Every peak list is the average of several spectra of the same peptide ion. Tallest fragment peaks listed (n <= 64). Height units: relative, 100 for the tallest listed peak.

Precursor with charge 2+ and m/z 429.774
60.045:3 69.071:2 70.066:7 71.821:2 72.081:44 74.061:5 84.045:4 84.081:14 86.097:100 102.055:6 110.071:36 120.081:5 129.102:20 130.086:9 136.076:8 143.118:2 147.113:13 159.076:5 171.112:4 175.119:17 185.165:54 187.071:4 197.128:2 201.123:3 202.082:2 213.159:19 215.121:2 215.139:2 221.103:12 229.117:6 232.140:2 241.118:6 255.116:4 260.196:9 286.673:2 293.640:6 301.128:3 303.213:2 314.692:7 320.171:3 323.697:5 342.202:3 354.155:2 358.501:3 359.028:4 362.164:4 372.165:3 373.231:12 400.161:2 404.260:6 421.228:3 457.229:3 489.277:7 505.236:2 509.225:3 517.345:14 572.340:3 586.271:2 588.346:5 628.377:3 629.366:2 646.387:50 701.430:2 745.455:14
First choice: IVELTKR, probability 99%
PTMs: none; Bond coverage: 6 of 6; From protein: Dihydroxy-acid dehydratase (ilvD, P05791); Position in protein: 239-245
Peak identities: 72.08 imm V; 74.06 imm T; 84.05 imm E-H2O; 84.08 imm K-NH3; 86.10 imm L/I; 102.06 imm E; 175.12 y_1; 185.17 a_2; 197.13 internal LT-H2O; 201.12 internal VE-CO; 213.16 b_2; 215.14 internal LT; 229.12 internal VE; 303.21 y_2; 314.69 y_5-H2O++; 323.70 y_5++; 342.20 b_3; 373.23 y_6++; 404.26 y_3; 517.35 y_4; 628.38 y_5-H2O; 629.37 y_5-NH3; 646.39 y_5; 745.46 y_6

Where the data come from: The analysed material came from Escherichia coli. Precursor fragmentation: HCD.